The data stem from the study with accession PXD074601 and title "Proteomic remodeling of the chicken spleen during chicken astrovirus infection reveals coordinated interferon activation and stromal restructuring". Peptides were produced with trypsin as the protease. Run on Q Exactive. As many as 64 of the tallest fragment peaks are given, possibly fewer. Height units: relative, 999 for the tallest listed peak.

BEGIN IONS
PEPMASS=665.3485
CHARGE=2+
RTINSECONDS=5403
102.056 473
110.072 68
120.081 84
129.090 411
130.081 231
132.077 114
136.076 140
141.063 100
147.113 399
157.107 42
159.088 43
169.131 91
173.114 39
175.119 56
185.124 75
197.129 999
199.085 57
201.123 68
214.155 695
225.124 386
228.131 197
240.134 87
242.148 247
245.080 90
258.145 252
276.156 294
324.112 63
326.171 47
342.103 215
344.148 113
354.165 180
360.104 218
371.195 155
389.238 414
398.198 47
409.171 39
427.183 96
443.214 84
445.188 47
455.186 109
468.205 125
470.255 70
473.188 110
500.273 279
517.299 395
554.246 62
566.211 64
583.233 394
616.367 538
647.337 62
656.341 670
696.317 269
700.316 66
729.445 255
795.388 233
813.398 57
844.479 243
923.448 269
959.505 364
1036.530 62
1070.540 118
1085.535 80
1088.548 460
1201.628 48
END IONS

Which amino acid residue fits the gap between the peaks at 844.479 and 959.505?
Measured gap 115.026 versus residue mass 115.027: a match to aspartate (D).

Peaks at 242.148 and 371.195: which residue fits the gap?
Observed difference: 129.047. Matching residue: glutamate (E). Residue mass: 129.043.

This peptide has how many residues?
It has 11 residues.

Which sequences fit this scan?
QLEDDIVQLEK 0.99

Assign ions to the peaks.
- 147.113: y1
- 276.156: y2
- 389.238: y3
- 517.299: y4
- 616.367: y5
- 729.445: y6
- 844.479: y7
- 959.505: y8
- 1088.548: y9
- 1201.628: y10
- 242.148: b2
- 371.195: b3
- 813.398: b7
- 258.145: y2-H2O
- 500.273: y4-NH3
- 1070.540: y9-H2O
- 225.124: b2-NH3
- 354.165: b3-NH3
- 468.205: b4-H2O
- 583.233: b5-H2O
- 696.317: b6-H2O
- 795.388: b7-H2O
- 923.448: b8-H2O
- 1036.530: b9-H2O
- 214.155: a2
- 656.341: precursor-H2O 2+
- 344.148: int DDI
- 360.104: int EDD
- 443.214: int DDIV
- 473.188: int LEDD
- 102.056: Imm-E

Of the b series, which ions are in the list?
b2, b3 and b7.

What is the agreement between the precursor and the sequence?
Computed m/z 665.3485, giving +0.1 ppm error.